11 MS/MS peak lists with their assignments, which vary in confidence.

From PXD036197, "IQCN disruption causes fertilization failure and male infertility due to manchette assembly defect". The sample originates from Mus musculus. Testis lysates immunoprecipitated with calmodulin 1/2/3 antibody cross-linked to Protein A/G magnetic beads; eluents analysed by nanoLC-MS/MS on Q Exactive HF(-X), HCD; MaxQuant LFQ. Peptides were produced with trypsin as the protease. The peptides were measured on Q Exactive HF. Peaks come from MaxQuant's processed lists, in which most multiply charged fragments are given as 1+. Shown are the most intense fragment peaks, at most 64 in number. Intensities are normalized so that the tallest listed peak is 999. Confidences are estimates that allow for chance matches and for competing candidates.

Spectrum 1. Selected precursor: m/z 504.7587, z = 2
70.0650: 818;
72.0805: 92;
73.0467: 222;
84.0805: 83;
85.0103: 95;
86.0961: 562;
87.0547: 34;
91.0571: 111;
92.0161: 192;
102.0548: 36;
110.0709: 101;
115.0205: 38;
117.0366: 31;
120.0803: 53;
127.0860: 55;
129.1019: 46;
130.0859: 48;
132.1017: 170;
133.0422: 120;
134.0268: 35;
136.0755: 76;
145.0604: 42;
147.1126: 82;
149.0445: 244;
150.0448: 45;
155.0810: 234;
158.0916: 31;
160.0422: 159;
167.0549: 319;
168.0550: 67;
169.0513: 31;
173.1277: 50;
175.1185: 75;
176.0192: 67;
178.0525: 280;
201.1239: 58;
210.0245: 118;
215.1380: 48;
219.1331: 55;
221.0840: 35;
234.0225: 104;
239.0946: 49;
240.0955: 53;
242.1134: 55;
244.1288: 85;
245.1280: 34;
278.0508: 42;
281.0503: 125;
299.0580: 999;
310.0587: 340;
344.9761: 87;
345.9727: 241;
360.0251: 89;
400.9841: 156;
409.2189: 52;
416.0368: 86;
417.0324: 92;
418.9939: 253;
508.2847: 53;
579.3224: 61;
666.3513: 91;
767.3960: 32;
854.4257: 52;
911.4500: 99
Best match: PGSTSAVSFR
How sure: 98%
Next best: nothing close
Mods: none; Matched intensity: 22%
Explained peaks: 70.0650 (imm P) | 155.0810 (b2) | 911.4500 (y9) | 72.0805 (imm V) | 666.3513 (y6) | 175.1185 (y1) | 579.3224 (y5) | 127.0860 (a2) | 242.1134 (b3) | 120.0803 (imm F) | 508.2847 (y4) | 854.4257 (y8) | 409.2189 (y3) | 767.3960 (y7) | 158.0916 (y1-NH3)

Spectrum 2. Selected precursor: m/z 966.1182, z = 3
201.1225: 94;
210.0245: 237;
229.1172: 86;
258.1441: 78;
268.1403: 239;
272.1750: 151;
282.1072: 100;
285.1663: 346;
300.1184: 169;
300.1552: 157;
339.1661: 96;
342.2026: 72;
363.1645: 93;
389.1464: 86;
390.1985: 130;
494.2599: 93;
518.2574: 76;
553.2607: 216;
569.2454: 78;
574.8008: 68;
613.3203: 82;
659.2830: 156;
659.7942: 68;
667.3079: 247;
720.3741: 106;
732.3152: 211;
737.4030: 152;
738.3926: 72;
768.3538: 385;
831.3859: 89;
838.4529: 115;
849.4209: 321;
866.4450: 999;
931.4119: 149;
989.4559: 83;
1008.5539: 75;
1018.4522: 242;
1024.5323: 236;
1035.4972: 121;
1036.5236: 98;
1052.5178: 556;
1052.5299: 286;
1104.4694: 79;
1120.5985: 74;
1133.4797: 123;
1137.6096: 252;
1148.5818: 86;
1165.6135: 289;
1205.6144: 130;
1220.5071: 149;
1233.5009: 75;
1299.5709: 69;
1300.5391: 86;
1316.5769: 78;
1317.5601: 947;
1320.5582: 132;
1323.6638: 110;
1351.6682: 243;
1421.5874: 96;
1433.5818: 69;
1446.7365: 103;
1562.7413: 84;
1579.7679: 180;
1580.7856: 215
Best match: QRPGQGLEWIGEIDPSDSYTNYNQ[+0.9840]K
How sure: 75%
Next best: QRPGQGLEWIGEIDPSDSYTNYN[+0.9840]QK (25%)
These differ only in where the modification sits.
Explained peaks, assuming the first: 866.4450 (b8) | 1317.5601 (y11) | 768.3538 (y6) | 285.1663 (b2) | 849.4209 (b8-NH3) | 1165.6135 (b10) | 1052.5299 (b9) | 1137.6096 (a10) | 667.3079 (y5) | 1351.6682 (b12) | 1018.4522 (y8) | 268.1403 (b2-NH3) | 1024.5323 (a9) | 553.2607 (y4) | 1579.7679 (b14) | 300.1184 (internal-DPS) | 300.1552 (internal-GLE) | 659.2830 (y11(2+)) | 737.4030 (b7) | 1220.5071 (y10) | 931.4119 (y7) | 390.1985 (y3) | 1205.6144 (b11-NH3) | 1133.4797 (y9) | 1035.4972 (b9-NH3) | 838.4529 (a8) | 720.3741 (b7-NH3) | 1446.7365 (b13-H2O) | 282.1072 (internal-DPS-H2O) | 201.1225 (internal-ID-CO) | 229.1172 (internal-ID) | 1148.5818 (b10-NH3) | 1300.5391 (y11-NH3) | 1562.7413 (b14-NH3) | 258.1441 (y2-H2O) | 518.2574 (b9-NH3(2+)) | 1299.5709 (y11-H2O) | 574.8008 (b10-NH3(2+))

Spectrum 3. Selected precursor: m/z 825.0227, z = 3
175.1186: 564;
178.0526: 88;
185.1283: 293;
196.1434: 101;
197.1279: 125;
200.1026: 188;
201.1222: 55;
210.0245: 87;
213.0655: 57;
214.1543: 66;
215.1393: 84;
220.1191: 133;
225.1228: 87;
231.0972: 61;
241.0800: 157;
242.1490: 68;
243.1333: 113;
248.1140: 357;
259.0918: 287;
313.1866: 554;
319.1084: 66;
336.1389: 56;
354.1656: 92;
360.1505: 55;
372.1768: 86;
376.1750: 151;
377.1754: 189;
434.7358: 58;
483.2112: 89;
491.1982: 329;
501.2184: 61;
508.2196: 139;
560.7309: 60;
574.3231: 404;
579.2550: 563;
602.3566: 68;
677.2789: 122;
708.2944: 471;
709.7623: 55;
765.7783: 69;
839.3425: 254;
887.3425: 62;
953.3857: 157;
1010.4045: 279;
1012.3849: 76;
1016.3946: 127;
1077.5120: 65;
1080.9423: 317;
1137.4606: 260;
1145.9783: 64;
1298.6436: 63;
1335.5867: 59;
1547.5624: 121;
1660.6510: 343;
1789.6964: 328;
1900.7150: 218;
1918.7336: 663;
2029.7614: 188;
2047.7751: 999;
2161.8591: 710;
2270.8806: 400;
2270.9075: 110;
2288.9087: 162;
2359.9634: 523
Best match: IAQLEEELEEEQGNMEAMSDR, carrying a sodium ion in place of a proton (+21.982 Da) at an undetermined site
How sure: 90%
Next best: nothing close
Explained peaks: 2047.7751 (y17) | 1918.7336 (y16) | 175.1186 (y1) | 579.2550 (y5) | 313.1866 (b3) | 2359.9634 (y20) | 708.2944 (y6) | 1660.6510 (y14) | 491.1982 (y4-NH3) | 1789.6964 (y15) | 1080.9423 (y18(2+)) | 185.1283 (b2) | 259.0918 (internal-EE) | 1010.4045 (y9) | 839.3425 (y7) | 1900.7150 (y16-H2O) | 377.1754 (y3) | 200.1026 (internal-AQ) | 2029.7614 (y17-H2O) | 2288.9087 (y19) | 241.0800 (internal-EE-H2O) | 953.3857 (y8) | 508.2196 (y4) | 1547.5624 (y13) | 243.1333 (internal-LE) | 2270.9075 (y19-H2O) | 354.1656 (internal-LEE-H2O) | 225.1228 (internal-LE-H2O) | 372.1768 (internal-LEE) | 215.1393 (internal-LE-CO) | 765.7783 (y13-NH3(2+)) | 242.1490 (internal-QL) | 214.1543 (internal-QL-CO) | 231.0972 (internal-EE-CO) | 501.2184 (internal-LEEE) | 560.7309 (y10-H2O(2+)) | 1335.5867 (b11) | 360.1505 (y3-NH3) | 709.7623 (y12(2+))

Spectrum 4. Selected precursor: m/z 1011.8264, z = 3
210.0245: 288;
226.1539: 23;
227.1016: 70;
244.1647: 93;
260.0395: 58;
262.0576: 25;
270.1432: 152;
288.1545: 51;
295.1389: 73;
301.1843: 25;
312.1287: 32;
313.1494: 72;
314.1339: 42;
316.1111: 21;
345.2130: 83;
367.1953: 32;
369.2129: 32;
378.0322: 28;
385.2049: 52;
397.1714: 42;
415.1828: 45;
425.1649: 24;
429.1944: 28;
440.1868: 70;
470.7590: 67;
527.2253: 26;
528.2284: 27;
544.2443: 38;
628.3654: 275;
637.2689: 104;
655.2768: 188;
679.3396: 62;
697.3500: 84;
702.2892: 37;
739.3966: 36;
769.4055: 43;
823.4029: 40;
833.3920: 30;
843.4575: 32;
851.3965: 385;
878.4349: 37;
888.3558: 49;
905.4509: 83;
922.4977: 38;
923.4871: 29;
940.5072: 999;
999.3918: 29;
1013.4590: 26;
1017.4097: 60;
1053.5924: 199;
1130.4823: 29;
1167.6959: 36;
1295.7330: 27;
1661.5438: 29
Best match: SSHQSQPVPESTSAEGEELLPSQPSVTPK
How sure: 90%
Next best: nothing close
Mods: none; Matched intensity: 73%
Explained peaks: 940.5072 (y9) | 851.3965 (b8) | 628.3654 (y6) | 1053.5924 (y10) | 655.2768 (b6) | 270.1432 (internal-SVT-H2O) | 637.2689 (b6-H2O) | 244.1647 (y2) | 345.2130 (y3) | 295.1389 (internal-SQP-H2O) | 313.1494 (internal-SQP) | 227.1016 (internal-PE) | 440.1868 (b4) | 470.7590 (y9(2+)) | 385.2049 (internal-PSVT) | 288.1545 (internal-SVT) | 415.1828 (internal-PEST) | 314.1339 (internal-PES) | 823.4029 (a8) | 922.4977 (y9-H2O) | 739.3966 (y7-NH3) | 312.1287 (b3) | 843.4575 (y8) | 833.3920 (b8-H2O) | 923.4871 (y9-NH3) | 429.1944 (internal-GEEL) | 1295.7330 (y12) | 527.2253 (b5) | 226.1539 (y2-H2O) | 316.1111 (internal-EGE)

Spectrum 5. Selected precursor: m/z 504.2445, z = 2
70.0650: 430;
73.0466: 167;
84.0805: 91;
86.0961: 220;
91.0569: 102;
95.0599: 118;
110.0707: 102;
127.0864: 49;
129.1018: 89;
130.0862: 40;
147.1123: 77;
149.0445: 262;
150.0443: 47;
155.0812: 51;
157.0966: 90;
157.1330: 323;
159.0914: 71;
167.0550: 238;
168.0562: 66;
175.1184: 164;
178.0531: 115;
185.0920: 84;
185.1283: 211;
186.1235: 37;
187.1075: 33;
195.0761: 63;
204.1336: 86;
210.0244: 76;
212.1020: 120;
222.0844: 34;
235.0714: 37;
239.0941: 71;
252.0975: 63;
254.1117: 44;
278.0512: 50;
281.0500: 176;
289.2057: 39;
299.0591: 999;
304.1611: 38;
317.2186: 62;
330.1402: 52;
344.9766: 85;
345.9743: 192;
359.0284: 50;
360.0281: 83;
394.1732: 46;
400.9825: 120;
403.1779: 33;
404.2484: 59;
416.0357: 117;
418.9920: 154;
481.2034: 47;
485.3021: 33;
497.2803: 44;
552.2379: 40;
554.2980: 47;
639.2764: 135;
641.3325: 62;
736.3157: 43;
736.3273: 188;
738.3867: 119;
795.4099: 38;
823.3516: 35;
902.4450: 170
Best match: ALSPSASSC[+57.0215]K
How sure: 95%
Next best: nothing close
Mods: carbamidomethylation on C9; Matched intensity: 28%
Explained peaks: 70.0650 (imm P) | 157.1330 (a2) | 86.0961 (imm L/I) | 185.1283 (b2) | 736.3273 (y7) | 639.2764 (y6) | 84.0805 (imm K-NH3) | 129.1018 (y1-H2O) | 147.1123 (y1) | 481.2034 (y4) | 394.1732 (y3) | 552.2379 (y5) | 130.0862 (y1-NH3) | 823.3516 (y8) | 403.1779 (y8-H2O(2+))

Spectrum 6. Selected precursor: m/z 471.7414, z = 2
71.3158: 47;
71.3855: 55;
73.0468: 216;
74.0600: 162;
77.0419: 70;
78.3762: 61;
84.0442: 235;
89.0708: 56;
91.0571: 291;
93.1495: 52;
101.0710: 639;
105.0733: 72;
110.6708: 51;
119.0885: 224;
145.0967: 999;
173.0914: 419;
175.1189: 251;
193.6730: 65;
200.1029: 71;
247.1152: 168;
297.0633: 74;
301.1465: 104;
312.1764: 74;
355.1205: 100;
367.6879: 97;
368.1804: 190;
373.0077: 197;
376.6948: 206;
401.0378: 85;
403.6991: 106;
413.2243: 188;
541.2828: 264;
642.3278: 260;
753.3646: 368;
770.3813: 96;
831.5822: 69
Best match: TAQTQTHR
How sure: 99%
Next best: nothing close
Mods: none; Matched intensity: 65%
Explained peaks: 145.0967 (a2) | 101.0710 (imm Q) | 173.0914 (b2) | 753.3646 (y6-NH3) | 541.2828 (y4) | 642.3278 (y5) | 175.1189 (y1) | 84.0442 (imm Q-NH3) | 376.6948 (y6-H2O(2+)) | 413.2243 (y3) | 74.0600 (a1) | 301.1465 (b3) | 770.3813 (y6) | 312.1764 (y2) | 200.1029 (internal-AQ)

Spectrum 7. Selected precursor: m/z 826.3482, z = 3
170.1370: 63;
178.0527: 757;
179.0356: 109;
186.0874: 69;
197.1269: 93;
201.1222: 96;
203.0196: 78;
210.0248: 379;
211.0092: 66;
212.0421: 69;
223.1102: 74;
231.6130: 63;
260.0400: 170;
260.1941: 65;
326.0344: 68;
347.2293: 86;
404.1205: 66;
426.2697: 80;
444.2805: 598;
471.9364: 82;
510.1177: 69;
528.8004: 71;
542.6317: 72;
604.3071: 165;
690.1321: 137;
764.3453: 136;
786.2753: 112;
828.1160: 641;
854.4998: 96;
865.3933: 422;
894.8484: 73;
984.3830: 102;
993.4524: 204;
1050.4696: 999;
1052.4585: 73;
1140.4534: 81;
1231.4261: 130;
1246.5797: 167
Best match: GDIGC[+57.0215]DQHTSC[+57.0215]PVGQTC[+57.0215]C[+57.0215]PSLK
How sure: 90%
Next best: nothing close
Mods: carbamidomethylation on C5, carbamidomethylation on C11, carbamidomethylation on C17 and carbamidomethylation on C18; Matched intensity: 51%
Explained peaks: 1050.4696 (y9) | 444.2805 (y4) | 865.3933 (y7) | 993.4524 (y8) | 1246.5797 (y11) | 604.3071 (y5) | 764.3453 (y6) | 1231.4261 (b11) | 984.3830 (b9) | 201.1222 (internal-SL) | 197.1269 (internal-PV) | 347.2293 (y3) | 426.2697 (y4-H2O) | 186.0874 (internal-GQ) | 404.1205 (internal-C[+57.0215]DQ) | 260.1941 (y2)

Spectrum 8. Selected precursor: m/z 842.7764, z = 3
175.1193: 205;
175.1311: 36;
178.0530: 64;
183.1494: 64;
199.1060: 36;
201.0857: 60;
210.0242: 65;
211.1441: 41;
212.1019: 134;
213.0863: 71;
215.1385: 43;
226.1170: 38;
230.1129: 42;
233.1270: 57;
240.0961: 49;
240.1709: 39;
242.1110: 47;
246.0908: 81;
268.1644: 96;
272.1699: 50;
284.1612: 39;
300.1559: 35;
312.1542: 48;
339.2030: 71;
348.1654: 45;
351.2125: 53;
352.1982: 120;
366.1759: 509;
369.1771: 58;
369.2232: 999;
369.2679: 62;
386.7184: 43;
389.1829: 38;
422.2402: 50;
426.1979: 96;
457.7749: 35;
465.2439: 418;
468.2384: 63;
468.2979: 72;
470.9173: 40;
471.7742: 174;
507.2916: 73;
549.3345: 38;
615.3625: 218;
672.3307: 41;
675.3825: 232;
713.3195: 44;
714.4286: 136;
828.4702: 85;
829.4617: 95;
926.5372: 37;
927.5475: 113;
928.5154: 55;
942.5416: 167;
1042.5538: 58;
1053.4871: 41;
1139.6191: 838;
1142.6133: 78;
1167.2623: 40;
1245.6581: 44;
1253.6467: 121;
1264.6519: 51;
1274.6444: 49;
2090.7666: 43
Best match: DLHVPIPAVAEMNPN[+0.9840]VNVFVPPR
How sure: 70%
Next best: DLHVPIPAVAEMNPNVN[+0.9840]VFVPPR (25%)
These differ only in where the modification sits.
Explained peaks, assuming the first: 369.2232 (y3) | 1139.6191 (y10) | 366.1759 (b3) | 465.2439 (b4) | 675.3825 (b6) | 615.3625 (y5) | 175.1193 (y1) | 471.7742 (b9(2+)) | 942.5416 (b9) | 714.4286 (y6) | 212.1019 (internal-NP) | 1253.6467 (y11) | 352.1982 (y3-NH3) | 927.5475 (y8) | 268.1644 (internal-PAV) | 426.1979 (internal-NPN[+0.9840]V) | 828.4702 (y7) | 246.0908 (internal-MN) | 1142.6133 (b11) | 507.2916 (b10(2+)) | 468.2979 (y4) | 213.0863 (internal-PN[+0.9840]) | 339.2030 (internal-PAVA) | 183.1494 (internal-PI-CO) | 201.0857 (internal-AE) | 1042.5538 (y9) | 233.1270 (b4(2+)) | 351.2125 (y3-H2O) | 272.1699 (y2) | 422.2402 (b8(2+)) | 312.1542 (internal-PN[+0.9840]V) | 348.1654 (b3-H2O) | 386.7184 (b7(2+)) | 672.3307 (internal-PN[+0.9840]VNVF) | 211.1441 (internal-PI) | 549.3345 (internal-PIPAVA) | 300.1559 (internal-VAE)

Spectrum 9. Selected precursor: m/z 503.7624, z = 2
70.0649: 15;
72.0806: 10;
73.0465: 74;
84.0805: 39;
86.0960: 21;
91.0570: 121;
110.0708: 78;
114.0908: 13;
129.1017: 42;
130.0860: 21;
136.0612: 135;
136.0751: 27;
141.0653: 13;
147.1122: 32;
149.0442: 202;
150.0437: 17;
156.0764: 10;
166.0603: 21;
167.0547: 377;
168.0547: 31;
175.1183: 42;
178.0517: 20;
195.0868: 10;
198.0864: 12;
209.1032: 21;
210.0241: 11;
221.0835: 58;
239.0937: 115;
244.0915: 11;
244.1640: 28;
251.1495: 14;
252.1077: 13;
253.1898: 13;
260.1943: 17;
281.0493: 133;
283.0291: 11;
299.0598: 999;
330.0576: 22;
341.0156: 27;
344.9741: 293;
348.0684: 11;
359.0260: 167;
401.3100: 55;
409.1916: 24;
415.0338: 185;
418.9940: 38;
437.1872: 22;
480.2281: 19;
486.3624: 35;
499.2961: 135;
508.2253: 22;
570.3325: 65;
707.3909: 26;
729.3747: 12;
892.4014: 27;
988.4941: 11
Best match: GGAGGHAPGVAR
How sure: 70%
Next best: other (30%)
Explained peaks: 499.2961 (y5) | 110.0708 (imm H) | 570.3325 (y6) | 175.1183 (y1) | 707.3909 (y7) | 409.1916 (a6) | 508.2253 (b7) | 437.1872 (b6) | 480.2281 (a7) | 70.0649 (imm P) | 72.0806 (imm V)

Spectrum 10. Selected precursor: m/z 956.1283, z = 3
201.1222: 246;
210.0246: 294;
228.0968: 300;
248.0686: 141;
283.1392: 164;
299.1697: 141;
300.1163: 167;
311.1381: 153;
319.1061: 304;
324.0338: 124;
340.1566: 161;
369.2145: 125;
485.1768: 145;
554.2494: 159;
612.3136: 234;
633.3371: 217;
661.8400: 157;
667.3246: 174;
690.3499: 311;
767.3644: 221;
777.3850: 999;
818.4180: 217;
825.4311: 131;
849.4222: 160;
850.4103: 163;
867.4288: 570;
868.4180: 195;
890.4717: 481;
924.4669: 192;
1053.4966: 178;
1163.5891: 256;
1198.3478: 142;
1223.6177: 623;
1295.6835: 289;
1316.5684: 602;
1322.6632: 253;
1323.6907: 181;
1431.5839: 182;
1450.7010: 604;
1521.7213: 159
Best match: QRPGQ[+0.9840]GLEWIGVIDPSDSYTNYNQK
How sure: 45%
Next best: Q[+0.9840]RPGQGLEWIGVIDPSDSYTNYNQK (40%); other (15%)
These differ only in where the modification sits.
Explained peaks, assuming the first: 1223.6177 (b11) | 1316.5684 (y11) | 867.4288 (b8) | 1322.6632 (b12) | 612.3136 (b11(2+)) | 767.3644 (y6) | 1431.5839 (y12) | 1053.4966 (b9) | 300.1163 (internal-DPS) | 850.4103 (b8-NH3) | 849.4222 (b8-H2O) | 661.8400 (b12(2+))

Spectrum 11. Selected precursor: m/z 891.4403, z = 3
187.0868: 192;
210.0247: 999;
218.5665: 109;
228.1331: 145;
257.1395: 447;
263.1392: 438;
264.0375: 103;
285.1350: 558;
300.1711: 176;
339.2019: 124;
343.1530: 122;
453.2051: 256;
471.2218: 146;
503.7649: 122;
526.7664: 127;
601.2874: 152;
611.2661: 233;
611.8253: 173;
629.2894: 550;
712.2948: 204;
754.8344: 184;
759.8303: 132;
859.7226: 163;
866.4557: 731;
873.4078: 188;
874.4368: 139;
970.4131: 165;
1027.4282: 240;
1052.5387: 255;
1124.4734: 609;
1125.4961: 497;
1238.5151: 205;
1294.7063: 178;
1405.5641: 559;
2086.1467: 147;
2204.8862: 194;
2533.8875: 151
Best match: QRPGQGLEWIGVINPGSGGTN[+0.9840]YNEK
How sure: 50%
Next best: QRPGQGLEWIGVINPGSGGTNYN[+0.9840]EK (30%); other (20%)
These differ only in where the modification sits.
Explained peaks, assuming the first: 866.4557 (b8) | 1124.4734 (y11) | 1052.5387 (b9) | 1027.4282 (y10) | 611.2661 (y12-NH3(2+)) | 1238.5151 (y12) | 187.0868 (y3-NH3(2+)) | 611.8253 (b11(2+)) | 970.4131 (y9) | 526.7664 (b9(2+))